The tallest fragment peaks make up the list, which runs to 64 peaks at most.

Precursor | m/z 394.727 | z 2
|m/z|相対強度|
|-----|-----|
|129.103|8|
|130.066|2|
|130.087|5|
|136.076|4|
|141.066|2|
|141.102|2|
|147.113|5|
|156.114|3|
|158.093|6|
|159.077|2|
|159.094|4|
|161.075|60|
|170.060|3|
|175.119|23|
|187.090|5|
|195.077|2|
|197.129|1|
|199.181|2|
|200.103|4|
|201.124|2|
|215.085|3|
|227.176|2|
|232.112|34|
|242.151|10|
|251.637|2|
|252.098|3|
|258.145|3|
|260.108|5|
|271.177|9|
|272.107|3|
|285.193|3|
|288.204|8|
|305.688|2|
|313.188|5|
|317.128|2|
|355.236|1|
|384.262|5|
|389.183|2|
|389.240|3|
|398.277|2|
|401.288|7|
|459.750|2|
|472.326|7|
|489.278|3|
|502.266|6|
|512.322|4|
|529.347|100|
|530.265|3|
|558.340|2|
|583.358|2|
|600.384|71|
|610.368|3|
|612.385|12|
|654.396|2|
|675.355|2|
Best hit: [+57.0215]-MAGALLR (90%)
Chemical formula: C33H61N11O9S
Monoisotopic mass: 787.4374 Da
Backbone bonds with an ion: 6 of 6
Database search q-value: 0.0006
Neutral mass: 787.439 Da
Marked peaks:
175.12	y1
288.20	y2
401.29	y3
472.33	y4
529.35	y5
600.38	y6
260.11	b2
317.13	b3
158.09	y1-NH3
271.18	y2-NH3
384.26	y3-NH3
512.32	y5-NH3
583.36	y6-NH3
161.08	a1
232.11	a2
199.18	internal-LL-CO
200.10	internal-AGA
227.18	internal-LL
242.15	internal-GAL
313.19	internal-AGAL
355.24	internal-GALL

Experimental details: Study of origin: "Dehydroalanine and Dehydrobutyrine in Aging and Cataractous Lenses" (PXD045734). Species of origin: Homo sapiens. Recorded for this sample: material: lens fiber cells; extract: urea-insoluble fraction. Digestion of the proteins employed trypsin. The fragmentation method was HCD, and the measurements were made on Q Exactive.